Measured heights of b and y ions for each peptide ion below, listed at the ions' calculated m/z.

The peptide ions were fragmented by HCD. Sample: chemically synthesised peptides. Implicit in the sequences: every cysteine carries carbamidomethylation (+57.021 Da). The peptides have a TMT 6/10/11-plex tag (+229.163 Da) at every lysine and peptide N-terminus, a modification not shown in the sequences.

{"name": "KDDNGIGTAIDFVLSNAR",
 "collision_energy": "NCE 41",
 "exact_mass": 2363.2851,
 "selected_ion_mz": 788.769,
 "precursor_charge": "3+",
 "ms2": [[409.245, 100, "b3++"], [494.777, 84, "b5++"], [806.452, 69, "y7"], [175.119, 50, "y1"], [579.830, 43, "b7++"], [921.479, 43, "y8"], [351.731, 38, "b2++"], [551.319, 36, "b6++"], [466.266, 35, "b4++"], [779.927, 34, "b11++"], [630.353, 33, "b8++"], [1105.600, 33, "y10"], [1263.669, 25, "y12"], [560.315, 22, "y5"], [447.231, 21, "y4"], [659.383, 21, "y6"], [665.872, 21, "b9++"], [988.546, 17, "b5"], [1034.563, 17, "y9"], [817.482, 13, "b3"], [931.525, 10, "b4"], [246.156, 8, "y2"], [587.428, 7, "b1"], [1095.594, 7, "b17++"], [853.462, 6, "b12++"], [1158.652, 6, "b7"], [360.199, 5, "y3"], [702.455, 5, "b2"], [294.218, 4, "b1++"]]}

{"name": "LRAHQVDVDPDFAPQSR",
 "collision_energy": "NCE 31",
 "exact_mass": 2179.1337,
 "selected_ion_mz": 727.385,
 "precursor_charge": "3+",
 "ms2": [[632.354, 100, "b9++"], [917.448, 63, "y8"], [525.306, 43, "b7++"], [705.368, 25, "y6"], [738.394, 20, "b11++"], [574.841, 9, "b8++"], [1131.543, 9, "y10"], [418.259, 8, "b5++"], [847.447, 8, "b13++"], [467.793, 7, "b6++"], [1032.474, 7, "y9"], [487.262, 6, "y4"], [1263.701, 6, "b9"], [558.299, 5, "y5"], [1246.570, 5, "y11"], [459.227, 4, "y8++"], [811.928, 4, "b12++"], [820.395, 4, "y7"], [175.119, 3, "y1"], [354.229, 3, "b4++"], [919.451, 3, "y16++"], [1049.605, 3, "b7"], [680.880, 2, "b10++"], [1003.518, 2, "b16++"], [1345.638, 2, "y12"], [707.451, 1, "b4"], [1148.674, 1, "b8"]]}

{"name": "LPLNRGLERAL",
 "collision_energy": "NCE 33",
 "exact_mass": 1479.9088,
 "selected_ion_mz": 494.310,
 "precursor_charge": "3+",
 "ms2": [[343.254, 100, "b1"], [569.838, 58, "y10++"], [412.271, 51, "b5++"], [658.388, 36, "y6"], [561.845, 31, "b8++"], [553.391, 26, "b3"], [132.102, 19, "y1"], [359.240, 17, "y3"], [497.324, 15, "b7++"], [203.139, 14, "y2"], [601.367, 8, "y5"], [407.748, 7, "y7++"], [440.782, 7, "b6++"], [440.307, 6, "b2"], [464.770, 3, "y8++"], [301.187, 2, "y5++"], [521.312, 1, "y9++"]]}

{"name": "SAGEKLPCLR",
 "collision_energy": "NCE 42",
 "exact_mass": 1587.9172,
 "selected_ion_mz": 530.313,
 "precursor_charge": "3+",
 "ms2": [[466.284, 100, "b5++"], [522.826, 72, "b6++"], [175.119, 62, "y1"], [545.286, 35, "y4"], [508.318, 19, "y6++"], [651.368, 19, "b8++"], [574.303, 18, "b4"], [317.202, 17, "b1"], [636.868, 17, "y9++"], [707.910, 17, "b9++"], [658.370, 12, "y5"], [288.203, 11, "y2"], [388.239, 11, "b2"], [445.261, 11, "b3"], [601.350, 9, "y8++"], [571.353, 4, "b7++"], [448.234, 3, "y3"], [572.839, 2, "y7++"]]}

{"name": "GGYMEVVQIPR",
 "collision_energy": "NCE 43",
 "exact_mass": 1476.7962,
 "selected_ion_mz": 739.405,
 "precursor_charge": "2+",
 "ms2": [[767.360, 100, "b5"], [866.428, 63, "b6"], [272.172, 43, "y2"], [507.276, 28, "b3"], [638.317, 27, "b4"], [965.496, 27, "b7"], [175.119, 22, "y1"], [711.451, 15, "y6"], [344.213, 14, "b2"], [1093.555, 12, "b8"], [287.192, 11, "b1"], [385.256, 9, "y3"], [971.534, 7, "y8"], [513.314, 6, "y4"], [612.383, 6, "y5"], [840.494, 5, "y7"], [1191.619, 3, "y10"], [1134.598, 2, "y9"]]}

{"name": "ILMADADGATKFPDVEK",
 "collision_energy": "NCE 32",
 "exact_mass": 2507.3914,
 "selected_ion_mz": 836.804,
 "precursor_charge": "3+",
 "ms2": [[775.453, 100, "y10++"], [773.443, 85, "b5"], [816.466, 75, "y5"], [343.254, 65, "b1"], [604.387, 60, "y3"], [456.338, 45, "b2"], [846.973, 40, "b12++"], [959.507, 40, "b7"], [376.276, 35, "y1"], [868.485, 35, "y12++"], [587.379, 30, "b3"], [953.013, 30, "b14++"], [1083.579, 25, "y16++"], [832.967, 20, "y11++"], [961.517, 20, "y14++"], [963.535, 20, "y6"], [505.318, 15, "y2"], [658.416, 15, "b4"], [660.900, 15, "y7++"], [711.424, 15, "y8++"], [1027.037, 15, "y15++"], [925.999, 10, "y13++"], [719.414, 5, "y4"], [746.942, 5, "y9++"], [844.480, 5, "b6"], [1067.069, 5, "b16++"]]}

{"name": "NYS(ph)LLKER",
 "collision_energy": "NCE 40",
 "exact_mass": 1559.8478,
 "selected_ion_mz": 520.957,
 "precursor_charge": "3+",
 "ms2": [[175.119, 100, "y1"], [344.213, 33, "b1"], [444.297, 22, "y5++"], [507.276, 18, "b2"], [387.755, 12, "y4++"], [304.162, 7, "y2"], [774.503, 3, "y4"], [629.354, 2, "b6++"]]}